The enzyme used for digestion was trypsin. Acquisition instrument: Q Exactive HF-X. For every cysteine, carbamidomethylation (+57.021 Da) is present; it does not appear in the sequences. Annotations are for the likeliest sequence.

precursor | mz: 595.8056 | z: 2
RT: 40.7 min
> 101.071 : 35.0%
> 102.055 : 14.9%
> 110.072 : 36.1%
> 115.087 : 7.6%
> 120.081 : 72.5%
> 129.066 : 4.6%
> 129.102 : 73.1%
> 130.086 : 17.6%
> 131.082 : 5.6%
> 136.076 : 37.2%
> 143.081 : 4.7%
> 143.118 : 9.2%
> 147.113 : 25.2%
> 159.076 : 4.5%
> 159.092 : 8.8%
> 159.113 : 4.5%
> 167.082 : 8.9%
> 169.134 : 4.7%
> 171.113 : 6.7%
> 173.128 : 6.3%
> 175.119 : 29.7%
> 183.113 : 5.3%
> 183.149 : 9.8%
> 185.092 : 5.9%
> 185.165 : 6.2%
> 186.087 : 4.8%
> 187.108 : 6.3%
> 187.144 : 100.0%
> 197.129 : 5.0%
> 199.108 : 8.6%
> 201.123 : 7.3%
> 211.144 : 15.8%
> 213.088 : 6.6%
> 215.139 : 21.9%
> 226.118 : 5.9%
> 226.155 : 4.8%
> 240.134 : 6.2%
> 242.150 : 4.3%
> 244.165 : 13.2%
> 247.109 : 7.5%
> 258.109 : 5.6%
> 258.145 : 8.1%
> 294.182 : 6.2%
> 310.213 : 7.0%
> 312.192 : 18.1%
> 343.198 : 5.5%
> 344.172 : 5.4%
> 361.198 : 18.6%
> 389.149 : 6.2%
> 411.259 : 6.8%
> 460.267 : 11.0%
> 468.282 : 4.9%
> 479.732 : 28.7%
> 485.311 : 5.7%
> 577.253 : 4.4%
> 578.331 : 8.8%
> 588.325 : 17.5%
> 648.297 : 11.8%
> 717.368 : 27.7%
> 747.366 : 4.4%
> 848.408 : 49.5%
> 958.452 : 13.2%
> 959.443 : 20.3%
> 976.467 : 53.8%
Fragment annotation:
- y1, 175.119
- y2, 361.198
- y3, 460.267
- y4, 588.325
- y5, 717.368
- y6, 848.408
- y7, 976.467
- b2, 215.139
- b3, 343.198
- y2-NH3, 344.172
- y7-H2O, 958.452
- y7-NH3, 959.443
- y7-H2O++, 479.732
- b2-H2O, 197.129
- a2, 187.144
- int. LQ, 242.150
- int. EQ, 258.109
- int. QME, 389.149
- immonium Q, 101.071
- immonium E, 102.055
- immonium W, 159.092
Proposed peptide: TLQMEQVWR, 99%
Modifications: none
Calculated monoisotopic mass: 1189.5914 Da
Mass error: +4.4 ppm
Explained intensity: 48%
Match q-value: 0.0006
Observed mass: 1189.597 Da
Residues whose order the peaks leave open: T1-L2